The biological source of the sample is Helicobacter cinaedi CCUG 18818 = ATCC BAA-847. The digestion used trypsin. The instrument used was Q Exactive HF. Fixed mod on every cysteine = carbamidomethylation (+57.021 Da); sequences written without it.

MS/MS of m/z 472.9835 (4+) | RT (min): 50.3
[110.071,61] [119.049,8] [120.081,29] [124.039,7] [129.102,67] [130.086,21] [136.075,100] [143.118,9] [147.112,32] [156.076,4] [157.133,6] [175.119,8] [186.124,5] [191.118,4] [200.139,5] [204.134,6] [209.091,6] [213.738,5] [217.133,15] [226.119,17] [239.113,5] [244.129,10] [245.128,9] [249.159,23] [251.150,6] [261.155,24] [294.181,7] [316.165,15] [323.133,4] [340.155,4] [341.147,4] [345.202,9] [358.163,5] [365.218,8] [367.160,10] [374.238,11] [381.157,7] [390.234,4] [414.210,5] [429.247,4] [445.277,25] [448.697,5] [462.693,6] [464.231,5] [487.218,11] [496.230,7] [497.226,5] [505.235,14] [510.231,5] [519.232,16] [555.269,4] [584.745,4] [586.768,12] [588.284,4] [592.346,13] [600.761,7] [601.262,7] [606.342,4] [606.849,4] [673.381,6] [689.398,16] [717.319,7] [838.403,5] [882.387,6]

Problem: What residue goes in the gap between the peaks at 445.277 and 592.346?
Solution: Gap of 147.069 observed, consistent with residue mass 147.068 for phenylalanine (F).

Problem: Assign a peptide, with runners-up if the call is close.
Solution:
1) YIHTM[+15.9949]HTHYPFALNK, probability 99%

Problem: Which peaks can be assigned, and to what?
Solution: [(136.075, "immonium Y"), (129.102, "y1-H2O"), (110.071, "immonium H"), (147.112, "y1"), (120.081, "immonium F"), (445.277, "y4"), (261.155, "y2"), (249.159, "a2"), (130.086, "y1-NH3"), (519.232, "b8++"), (689.398, "y6"), (316.165, "internal-PFA"), (217.133, "internal-PF-CO"), (592.346, "y5"), (374.238, "y3"), (244.129, "y2-NH3"), (245.128, "internal-PF"), (345.202, "y6++"), (601.262, "b9++ isotope"), (600.761, "b9++"), (251.150, "internal-IH"), (882.387, "b7-H2O"), (414.210, "b3"), (239.113, "internal-HT"), (510.231, "b8-H2O++"), (429.247, "internal-PFAL")]

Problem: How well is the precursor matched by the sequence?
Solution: We calculate m/z 472.9845, so the error is -2.2 ppm.

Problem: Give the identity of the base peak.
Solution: The m/z 136.075 peak is immonium Y, meaning the immonium ion of tyrosine.

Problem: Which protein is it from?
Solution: Inner membrane protein (HCBAA847_0906, A0AAI8QGV8), residues 753 to 767; number of other genes with the same peptide: 1.